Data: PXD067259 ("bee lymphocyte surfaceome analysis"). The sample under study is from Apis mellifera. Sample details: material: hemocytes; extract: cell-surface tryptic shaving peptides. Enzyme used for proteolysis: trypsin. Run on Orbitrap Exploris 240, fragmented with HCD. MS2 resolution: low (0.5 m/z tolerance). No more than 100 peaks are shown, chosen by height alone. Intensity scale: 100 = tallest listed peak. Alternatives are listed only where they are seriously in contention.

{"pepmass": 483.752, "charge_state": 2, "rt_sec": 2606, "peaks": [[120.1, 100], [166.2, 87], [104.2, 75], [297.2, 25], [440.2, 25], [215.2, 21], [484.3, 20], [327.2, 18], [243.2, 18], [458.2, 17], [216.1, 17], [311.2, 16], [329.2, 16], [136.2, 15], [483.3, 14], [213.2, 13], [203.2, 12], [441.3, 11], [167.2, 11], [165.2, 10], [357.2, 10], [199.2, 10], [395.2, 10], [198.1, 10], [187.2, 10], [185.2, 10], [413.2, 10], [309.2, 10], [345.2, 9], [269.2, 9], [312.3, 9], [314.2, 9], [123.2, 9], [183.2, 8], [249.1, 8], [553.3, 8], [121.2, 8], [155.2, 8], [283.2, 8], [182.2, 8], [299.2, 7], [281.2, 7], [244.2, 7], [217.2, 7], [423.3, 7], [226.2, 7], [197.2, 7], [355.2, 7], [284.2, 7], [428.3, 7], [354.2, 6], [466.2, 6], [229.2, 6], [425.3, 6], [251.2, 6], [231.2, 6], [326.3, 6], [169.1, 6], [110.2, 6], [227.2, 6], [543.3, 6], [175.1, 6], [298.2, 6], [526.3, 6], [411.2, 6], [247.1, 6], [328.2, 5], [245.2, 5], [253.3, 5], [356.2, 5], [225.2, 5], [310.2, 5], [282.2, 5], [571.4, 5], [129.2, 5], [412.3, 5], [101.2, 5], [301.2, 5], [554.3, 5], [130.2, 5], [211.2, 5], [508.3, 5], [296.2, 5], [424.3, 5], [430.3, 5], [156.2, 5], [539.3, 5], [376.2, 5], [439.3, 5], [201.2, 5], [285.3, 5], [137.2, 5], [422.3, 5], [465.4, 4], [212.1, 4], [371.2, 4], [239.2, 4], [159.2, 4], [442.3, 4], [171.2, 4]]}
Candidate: LENTLVMF 0.99
Modified residues: none
Calculated monoisotopic mass: 965.4892 Da
Bond coverage: 6 of 7
Protein: Protein disulfide-isomerase (LOC409911, A0A7M7TFL1)
Fragment assignments: 166.2 (y1); 297.2 (y2); 243.2 (b2); 357.2 (b3); 458.2 (b4); 571.4 (b5); 225.2 (b2-H2O); 440.2 (b4-H2O); 553.3 (b5-H2O); 215.2 (a2); 329.2 (a3); 104.2 (immonium M); 120.1 (immonium F)